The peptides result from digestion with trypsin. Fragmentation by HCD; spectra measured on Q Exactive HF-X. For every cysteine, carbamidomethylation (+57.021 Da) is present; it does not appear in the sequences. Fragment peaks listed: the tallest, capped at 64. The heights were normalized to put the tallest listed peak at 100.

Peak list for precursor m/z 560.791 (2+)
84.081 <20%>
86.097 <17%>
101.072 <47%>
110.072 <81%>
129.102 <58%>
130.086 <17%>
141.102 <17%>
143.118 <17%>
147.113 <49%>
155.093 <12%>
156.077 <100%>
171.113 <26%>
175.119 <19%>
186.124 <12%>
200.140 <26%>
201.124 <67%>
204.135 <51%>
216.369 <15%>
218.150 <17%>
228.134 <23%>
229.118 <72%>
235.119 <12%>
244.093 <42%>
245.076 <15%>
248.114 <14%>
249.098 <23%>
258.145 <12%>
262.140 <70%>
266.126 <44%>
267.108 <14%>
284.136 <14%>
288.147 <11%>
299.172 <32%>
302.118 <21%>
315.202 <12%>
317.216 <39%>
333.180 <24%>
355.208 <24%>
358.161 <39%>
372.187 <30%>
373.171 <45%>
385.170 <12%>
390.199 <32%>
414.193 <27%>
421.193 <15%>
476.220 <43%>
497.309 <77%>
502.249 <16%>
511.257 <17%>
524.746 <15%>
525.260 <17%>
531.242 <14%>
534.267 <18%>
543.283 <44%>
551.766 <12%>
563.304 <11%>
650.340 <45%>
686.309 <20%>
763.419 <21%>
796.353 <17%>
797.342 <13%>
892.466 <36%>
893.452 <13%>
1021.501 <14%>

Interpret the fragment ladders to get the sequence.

The 2+ precursor ion, m/z 560.791, has neutral mass 1119.567 Da.

Beginning at water plus a proton (19.018), read the y ions from the C-terminus:
y1 147.113: +128.095 = K
y2 218.150: +71.037 = A
y3 355.208: +137.058 = H
y5 563.304: +208.096 = possibly A + H (order not shown)
y6 650.340: +87.036 = S
y7 763.419: +113.079 = L/I
y8 892.466: +129.047 = E
y9 1021.501: +129.035 = E
Step from the last y ion to MH+: 99.07 = V

b ions read from the N-terminal end; the starting point is a proton (1.007):
b2 229.118: +228.111 = possibly D + L/I, or E + V, or M + P (order not shown)
b3 358.161: +129.043 = E

The steps fix VEELS{208.096}HAK, where a mass stands for residues that they leave open. Mass does not tell L from I, so L stands for either.

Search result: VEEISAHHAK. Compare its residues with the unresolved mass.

208.096 = AH (calculated 208.096)
Total: 1119.567 Da calculated, 1119.567 Da from the precursor.

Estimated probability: 99%
Identified fragments: 84.081 is immonium K-NH3, 86.097 is immonium L/I, 110.072 is immonium H, 129.102 is y1-H2O, 130.086 is y1-NH3, 147.113 is y1, 200.140 is y2-H2O, 201.124 is a2, 218.150 is y2, 229.118 is b2, 355.208 is y3, 358.161 is b3, 502.249 is y9-H2O 2+, 511.257 is y9 2+, 563.304 is y5, 650.340 is y6, 763.419 is y7, 892.466 is y8, 1021.501 is y9